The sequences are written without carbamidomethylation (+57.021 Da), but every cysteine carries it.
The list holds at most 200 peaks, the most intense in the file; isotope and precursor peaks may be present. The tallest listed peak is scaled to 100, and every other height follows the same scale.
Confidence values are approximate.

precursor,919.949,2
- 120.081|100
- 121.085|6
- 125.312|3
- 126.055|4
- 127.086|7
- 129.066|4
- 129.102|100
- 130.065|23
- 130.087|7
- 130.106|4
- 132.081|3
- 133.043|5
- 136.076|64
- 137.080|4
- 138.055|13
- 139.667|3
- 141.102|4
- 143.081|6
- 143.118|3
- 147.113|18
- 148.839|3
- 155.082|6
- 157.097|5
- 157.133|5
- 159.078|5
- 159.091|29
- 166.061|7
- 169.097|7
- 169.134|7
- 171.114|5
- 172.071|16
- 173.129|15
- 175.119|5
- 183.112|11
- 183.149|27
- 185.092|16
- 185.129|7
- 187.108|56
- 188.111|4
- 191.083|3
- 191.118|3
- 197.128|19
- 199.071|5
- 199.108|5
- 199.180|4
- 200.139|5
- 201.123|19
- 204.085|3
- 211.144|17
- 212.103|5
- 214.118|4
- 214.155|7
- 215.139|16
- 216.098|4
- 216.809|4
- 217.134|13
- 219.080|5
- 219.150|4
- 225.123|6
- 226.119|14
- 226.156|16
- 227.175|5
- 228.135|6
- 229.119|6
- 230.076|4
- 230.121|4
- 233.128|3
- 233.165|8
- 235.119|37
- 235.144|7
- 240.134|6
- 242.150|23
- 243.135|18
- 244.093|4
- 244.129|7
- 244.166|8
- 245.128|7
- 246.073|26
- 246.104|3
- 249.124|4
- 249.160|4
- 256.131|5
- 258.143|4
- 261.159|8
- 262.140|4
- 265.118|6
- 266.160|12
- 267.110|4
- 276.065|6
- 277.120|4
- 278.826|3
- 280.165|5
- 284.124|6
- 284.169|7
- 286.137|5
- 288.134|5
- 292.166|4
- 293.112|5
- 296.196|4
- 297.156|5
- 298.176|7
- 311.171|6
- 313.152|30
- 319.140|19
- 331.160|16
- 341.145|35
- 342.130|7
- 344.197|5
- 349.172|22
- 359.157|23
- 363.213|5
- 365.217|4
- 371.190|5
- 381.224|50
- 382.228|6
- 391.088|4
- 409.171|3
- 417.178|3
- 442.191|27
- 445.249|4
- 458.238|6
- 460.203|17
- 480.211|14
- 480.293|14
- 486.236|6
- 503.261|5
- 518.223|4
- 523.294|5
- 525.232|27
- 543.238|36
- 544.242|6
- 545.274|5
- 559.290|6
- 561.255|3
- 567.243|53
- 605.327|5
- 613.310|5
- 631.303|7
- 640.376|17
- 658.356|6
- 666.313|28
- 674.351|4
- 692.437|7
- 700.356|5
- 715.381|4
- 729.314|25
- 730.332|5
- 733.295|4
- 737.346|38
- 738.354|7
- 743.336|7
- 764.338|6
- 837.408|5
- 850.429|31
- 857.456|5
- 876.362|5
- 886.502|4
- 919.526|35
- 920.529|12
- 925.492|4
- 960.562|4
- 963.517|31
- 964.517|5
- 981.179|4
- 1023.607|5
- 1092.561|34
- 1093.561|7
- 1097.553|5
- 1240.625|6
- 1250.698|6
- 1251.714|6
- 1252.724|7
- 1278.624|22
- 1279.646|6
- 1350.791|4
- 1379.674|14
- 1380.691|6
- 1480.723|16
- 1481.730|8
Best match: [Carbamyl]-DSITTWEILAVSMSDK 85%
Mods: carbamylation on the N-terminus | Formula: C79H127N19O29S | Explained intensity: 36% | Backbone bonds with an ion: 14 of 15 | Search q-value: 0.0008 | Precursor neutral mass: 1837.883 Da | Order not shown by the fragments: D1-S2
Assignments: [(147.113, "y1"), (262.140, "y2"), (349.172, "y3"), (480.211, "y4"), (567.243, "y5"), (666.313, "y6"), (737.346, "y7"), (850.429, "y8"), (963.517, "y9"), (1092.561, "y10"), (1278.624, "y11"), (1379.674, "y12"), (1480.723, "y13"), (246.073, "b2"), (359.157, "b3"), (460.203, "b4"), (561.255, "b5"), (876.362, "b7"), (129.102, "y1-H2O"), (130.087, "y1-NH3"), (244.129, "y2-H2O"), (631.303, "y11-NH3^2"), (341.145, "b3-H2O"), (442.191, "b4-H2O"), (543.238, "b5-H2O"), (729.314, "b6-H2O"), (331.160, "a3"), (240.134, "AVS-H2O internal"), (258.143, "AVS internal"), (417.178, "TWE internal"), (518.223, "TTWE internal"), (159.091, "imm. W"), (130.106, "y1-H2O M+1"), (544.242, "b5-H2O M+1"), (738.354, "y7 M+1"), (964.517, "y9 M+1"), (1093.561, "y10 M+1"), (1481.730, "y13 M+1")]

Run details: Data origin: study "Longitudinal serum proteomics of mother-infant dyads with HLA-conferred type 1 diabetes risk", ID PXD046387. The sample is from Homo sapiens. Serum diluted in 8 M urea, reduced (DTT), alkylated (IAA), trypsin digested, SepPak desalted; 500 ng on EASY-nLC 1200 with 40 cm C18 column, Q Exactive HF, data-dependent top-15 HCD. Recorded for this sample: material: serum; clinical group: HLA-conferred type 1 diabetes risk. Peptides were produced with trypsin as the protease. The peptide ions were fragmented by HCD; the mass spectrometer was Q Exactive HF.